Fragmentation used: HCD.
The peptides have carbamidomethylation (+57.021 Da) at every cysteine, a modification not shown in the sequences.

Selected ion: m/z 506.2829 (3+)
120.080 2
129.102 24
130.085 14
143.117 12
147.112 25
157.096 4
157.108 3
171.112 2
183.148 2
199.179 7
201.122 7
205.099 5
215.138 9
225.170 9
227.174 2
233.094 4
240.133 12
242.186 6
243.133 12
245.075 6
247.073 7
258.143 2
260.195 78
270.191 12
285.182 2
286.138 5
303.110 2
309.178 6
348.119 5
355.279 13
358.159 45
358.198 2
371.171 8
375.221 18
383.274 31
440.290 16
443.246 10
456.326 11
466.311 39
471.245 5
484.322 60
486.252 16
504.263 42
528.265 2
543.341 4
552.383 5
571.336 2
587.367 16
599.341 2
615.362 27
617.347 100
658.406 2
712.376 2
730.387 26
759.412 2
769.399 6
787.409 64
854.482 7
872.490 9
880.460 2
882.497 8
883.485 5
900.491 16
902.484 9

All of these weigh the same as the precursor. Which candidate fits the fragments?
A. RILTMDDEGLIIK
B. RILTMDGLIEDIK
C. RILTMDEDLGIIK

B

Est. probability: 99%
Fragment annotation: 129.102 [y1-H2O]; 130.085 [y1-NH3]; 143.117 [int GL-CO]; 147.112 [y1]; 171.112 [int GL]; 199.179 [int IL-CO]; 205.099 [int TM-CO]; 215.138 [int LT]; 227.174 [int IL]; 233.094 [int TM]; 242.186 [y2-H2O]; 243.133 [int IE]; 245.075 [int ED]; 247.073 [int MD]; 260.195 [y2]; 270.191 [b2]; 286.138 [int DGL]; 309.178 [y5²⁺]; 348.119 [int TMD]; 355.279 [a3]; 358.159 [int IED]; 358.198 [y3-NH3]; 375.221 [y3]; 383.274 [b3]; 456.326 [a4]; 466.311 [b4-H2O]; 471.245 [int LIED]; 484.322 [b4]; 486.252 [y4-H2O]; 504.263 [y4]; 587.367 [a5]; 599.341 [y5-H2O]; 615.362 [b5]; 617.347 [y5]; 712.376 [b6-H2O]; 730.387 [b6]; 759.412 [a7]; 769.399 [b7-H2O]; 787.409 [b7]; 900.491 [b8]; 902.484 [y8]